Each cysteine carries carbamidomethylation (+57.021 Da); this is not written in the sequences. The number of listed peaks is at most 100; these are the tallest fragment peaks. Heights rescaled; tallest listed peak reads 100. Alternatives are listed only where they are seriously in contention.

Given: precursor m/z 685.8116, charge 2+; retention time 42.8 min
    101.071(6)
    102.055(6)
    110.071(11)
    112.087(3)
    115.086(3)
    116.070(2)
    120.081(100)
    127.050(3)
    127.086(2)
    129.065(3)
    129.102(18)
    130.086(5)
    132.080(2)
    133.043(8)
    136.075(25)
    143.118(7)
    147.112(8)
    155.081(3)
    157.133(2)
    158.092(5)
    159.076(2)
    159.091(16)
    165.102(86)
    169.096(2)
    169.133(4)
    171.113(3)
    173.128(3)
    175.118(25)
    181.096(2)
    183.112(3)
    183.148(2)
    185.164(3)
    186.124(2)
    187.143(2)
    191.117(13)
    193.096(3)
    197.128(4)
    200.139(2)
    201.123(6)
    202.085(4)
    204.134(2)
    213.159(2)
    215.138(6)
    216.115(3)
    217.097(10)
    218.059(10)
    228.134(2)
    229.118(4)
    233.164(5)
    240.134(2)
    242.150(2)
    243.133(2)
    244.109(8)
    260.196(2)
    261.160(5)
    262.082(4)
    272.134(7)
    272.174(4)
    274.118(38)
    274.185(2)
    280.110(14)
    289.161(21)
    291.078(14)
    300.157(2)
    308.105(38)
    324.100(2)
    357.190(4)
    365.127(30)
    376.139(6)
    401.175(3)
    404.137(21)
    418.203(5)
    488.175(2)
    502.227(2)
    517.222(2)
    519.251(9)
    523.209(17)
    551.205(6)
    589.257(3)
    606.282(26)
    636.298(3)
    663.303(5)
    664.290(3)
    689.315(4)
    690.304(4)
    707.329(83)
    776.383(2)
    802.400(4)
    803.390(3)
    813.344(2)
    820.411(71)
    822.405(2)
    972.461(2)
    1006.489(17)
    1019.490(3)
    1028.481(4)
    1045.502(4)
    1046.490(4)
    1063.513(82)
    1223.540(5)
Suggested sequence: FCGWITSTENR
Match probability: 99%
Chemical formula: C59H87N17O19S
Explained intensity: 64%
Bond coverage: 10 of 10
Species: Phaeodactylum tricornutum
Assigned peaks: {"y1": 175.12, "y2": 289.16, "y3": 418.20, "y4": 519.25, "y5": 606.28, "y6": 707.33, "y7": 820.41, "y8": 1006.49, "y9": 1063.51, "y10": 1223.54, "b2": 308.11, "b3": 365.13, "b4": 551.21, "b5": 664.29, "y1-NH3": 158.09, "y2-NH3": 272.13, "y3-NH3": 401.18, "y4-NH3": 502.23, "y5-NH3": 589.26, "y6-H2O": 689.32, "y6-NH3": 690.30, "y7-H2O": 802.40, "y7-NH3": 803.39, "y9-H2O": 1045.50, "y9-NH3": 1046.49, "a2": 280.11, "a4": 523.21, "a5": 636.30, "int IT-CO": 187.14, "int IT-H2O": 197.13, "int IT": 215.14, "int CG": 218.06, "int GWI": 357.19, "int CGW": 404.14, "int CGWI": 517.22, "E immonium": 102.06, "R-NH3 immonium": 112.09, "F immonium": 120.08, "C(cam) immonium": 133.04, "W immonium": 159.09}

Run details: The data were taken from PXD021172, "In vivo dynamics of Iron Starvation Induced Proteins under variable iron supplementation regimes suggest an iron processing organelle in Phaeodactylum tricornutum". Sample organism: Phaeodactylum tricornutum. The sample: material: cells. Proteins were digested with trypsin. Spectra from Q Exactive Plus.